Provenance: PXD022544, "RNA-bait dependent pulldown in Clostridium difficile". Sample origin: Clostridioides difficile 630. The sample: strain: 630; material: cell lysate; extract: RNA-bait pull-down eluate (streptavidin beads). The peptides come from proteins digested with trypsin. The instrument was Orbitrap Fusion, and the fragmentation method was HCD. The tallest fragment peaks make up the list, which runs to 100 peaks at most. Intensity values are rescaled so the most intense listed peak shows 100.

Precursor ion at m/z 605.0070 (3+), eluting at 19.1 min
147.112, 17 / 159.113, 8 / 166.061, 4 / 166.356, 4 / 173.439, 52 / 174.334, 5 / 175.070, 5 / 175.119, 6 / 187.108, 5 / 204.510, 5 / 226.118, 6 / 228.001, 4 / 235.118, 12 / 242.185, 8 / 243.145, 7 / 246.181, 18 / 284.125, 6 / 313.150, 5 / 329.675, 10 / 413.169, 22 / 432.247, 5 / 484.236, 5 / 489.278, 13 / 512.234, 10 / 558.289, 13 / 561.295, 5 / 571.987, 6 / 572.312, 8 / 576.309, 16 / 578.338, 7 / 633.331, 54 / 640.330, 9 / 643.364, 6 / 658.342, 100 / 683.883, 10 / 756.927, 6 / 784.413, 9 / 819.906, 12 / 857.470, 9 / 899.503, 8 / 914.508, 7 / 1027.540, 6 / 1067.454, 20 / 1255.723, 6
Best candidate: VSNKEIKDLKPGEEVK
How sure: 99%
Molecular formula: C79H137N21O27
Calculated mass: 1811.9993 Da
Explained intensity: 51%
Bond coverage: 9 of 15
From protein: Endonuclease MutS2 (mutS2, Q189Q3)
Position in protein: 636-651
Protein's organism: Clostridioides difficile
Order taken from the database: K4-E5, I6-D8, L9-K10, G12-E14
Fragment annotation: 658.342 is y(6); 246.181 is y(2); 147.112 is y(1); 558.289 is b(5); 512.234 is internal PGEEV; 683.883 is y(12)-H2O++; 329.675 is y(6)++; 784.413 is b(14)++; 640.330 is y(6)-H2O; 857.470 is y(15)++; 242.185 is internal IK; 159.113 is a(2); 899.503 is y(8); 914.508 is b(8); 578.338 is b(10)++; 243.145 is internal NK; 756.927 is y(13)++; 1255.723 is y(11); 571.987 is y(15)+++; 284.125 is b(3)-NH3; 561.295 is y(5); 187.108 is b(2)